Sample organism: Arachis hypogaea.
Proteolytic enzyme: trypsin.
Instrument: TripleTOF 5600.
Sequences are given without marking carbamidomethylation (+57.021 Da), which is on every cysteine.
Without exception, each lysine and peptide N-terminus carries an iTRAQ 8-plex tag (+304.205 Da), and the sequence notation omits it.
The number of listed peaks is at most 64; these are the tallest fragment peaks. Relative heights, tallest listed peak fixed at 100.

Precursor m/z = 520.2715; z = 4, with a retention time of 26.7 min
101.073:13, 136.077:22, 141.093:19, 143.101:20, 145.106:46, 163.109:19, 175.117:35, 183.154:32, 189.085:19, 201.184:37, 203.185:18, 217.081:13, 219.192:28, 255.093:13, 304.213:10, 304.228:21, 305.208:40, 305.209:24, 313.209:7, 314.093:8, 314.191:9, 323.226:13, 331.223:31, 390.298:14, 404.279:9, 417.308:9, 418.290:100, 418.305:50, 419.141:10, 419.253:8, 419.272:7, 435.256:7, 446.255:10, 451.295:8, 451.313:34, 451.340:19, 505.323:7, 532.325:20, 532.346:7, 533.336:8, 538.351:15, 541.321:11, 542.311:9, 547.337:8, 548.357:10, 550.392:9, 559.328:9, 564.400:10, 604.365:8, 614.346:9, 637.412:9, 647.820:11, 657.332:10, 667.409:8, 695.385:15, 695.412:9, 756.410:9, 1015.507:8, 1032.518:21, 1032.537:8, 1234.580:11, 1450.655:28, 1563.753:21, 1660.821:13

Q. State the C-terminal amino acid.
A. Arginine (R).

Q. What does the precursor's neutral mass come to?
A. By the relation M = (m/z − 1.00728) × 4, M is 2077.057 Da.

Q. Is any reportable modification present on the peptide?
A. No, nothing to report.

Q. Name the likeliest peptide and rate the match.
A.
1) IPLSESDMQVDLDRR, probability 99%

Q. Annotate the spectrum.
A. {"175.117": "y1", "331.223": "y2", "446.255": "y3", "559.328": "y4", "1032.518": "y8", "1234.580": "y10", "1450.655": "y12", "1563.753": "y13", "1660.821": "y14", "418.290": "b1", "313.209": "y2-H2O", "314.191": "y2-NH3", "541.321": "y4-H2O", "542.311": "y4-NH3", "657.332": "y5-NH3", "756.410": "y6-NH3", "1015.507": "y8-NH3", "390.298": "a1", "419.141": "int(SESD)", "101.073": "Q immonium", "305.209": "tag ion"}

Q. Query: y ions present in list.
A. y1, y2, y3, y4, y8, y10, y12, y13 and y14.

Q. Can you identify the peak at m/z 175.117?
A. m/z 175.117: y1, the last residue (R), charge 1+.

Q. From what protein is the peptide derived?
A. Chorismate synthase (Ahy_A09g041490, A0A445BCY7), residues 181 to 195; the same sequence is also encoded elsewhere (other genes: 1).

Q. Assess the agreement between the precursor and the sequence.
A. The error is -10.2 ppm, given a calculated m/z of 520.2768.